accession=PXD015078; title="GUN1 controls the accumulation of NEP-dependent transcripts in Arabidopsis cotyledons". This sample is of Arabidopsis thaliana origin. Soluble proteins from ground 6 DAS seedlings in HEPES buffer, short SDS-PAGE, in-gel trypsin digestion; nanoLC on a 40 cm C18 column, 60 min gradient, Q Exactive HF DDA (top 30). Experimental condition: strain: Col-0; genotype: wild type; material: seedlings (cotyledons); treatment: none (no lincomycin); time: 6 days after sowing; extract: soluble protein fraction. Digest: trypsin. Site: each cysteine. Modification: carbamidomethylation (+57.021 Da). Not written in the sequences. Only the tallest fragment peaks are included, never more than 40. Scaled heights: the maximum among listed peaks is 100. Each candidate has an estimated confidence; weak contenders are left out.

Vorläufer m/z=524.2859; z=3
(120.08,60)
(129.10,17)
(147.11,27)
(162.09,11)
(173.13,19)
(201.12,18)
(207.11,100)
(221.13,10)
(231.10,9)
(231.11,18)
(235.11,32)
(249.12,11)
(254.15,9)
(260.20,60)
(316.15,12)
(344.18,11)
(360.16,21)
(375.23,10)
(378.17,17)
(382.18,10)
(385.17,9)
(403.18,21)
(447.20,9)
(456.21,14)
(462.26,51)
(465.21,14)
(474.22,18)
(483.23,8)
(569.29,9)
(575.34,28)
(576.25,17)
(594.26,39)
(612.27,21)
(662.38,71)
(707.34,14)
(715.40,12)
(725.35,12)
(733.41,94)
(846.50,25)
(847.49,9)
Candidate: SFFTEIIASISDIK
Probability: 0.99
Precursor mass error: +4.4 ppm
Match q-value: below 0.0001
Ion assignments:
(120.08,60) [imm. F]
(129.10,17) [y1-H2O]
(147.11,27) [y1]
(162.09,11) [unassigned]
(173.13,19) [internal SI-CO]
(201.12,18) [internal SI]
(207.11,100) [a2]
(221.13,10) [internal FT-CO]
(231.10,9) [unassigned]
(231.11,18) [internal FT-H2O]
(235.11,32) [b2]
(249.12,11) [internal FT]
(254.15,9) [unassigned]
(260.20,60) [y2]
(316.15,12) [internal ISD]
(344.18,11) [internal TEI]
(360.16,21) [internal FTE-H2O]
(375.23,10) [y3]
(378.17,17) [internal FTE]
(382.18,10) [b3]
(385.17,9) [unassigned]
(403.18,21) [internal SISD]
(447.20,9) [unassigned]
(456.21,14) [unassigned]
(462.26,51) [y4]
(465.21,14) [b4-H2O]
(474.22,18) [unassigned]
(483.23,8) [b4]
(569.29,9) [unassigned]
(575.34,28) [y5]
(576.25,17) [unassigned]
(594.26,39) [b5-H2O]
(612.27,21) [b5]
(662.38,71) [y6]
(707.34,14) [b6-H2O]
(715.40,12) [y7-H2O]
(725.35,12) [b6]
(733.41,94) [y7]
(846.50,25) [y8]
(847.49,9) [unassigned]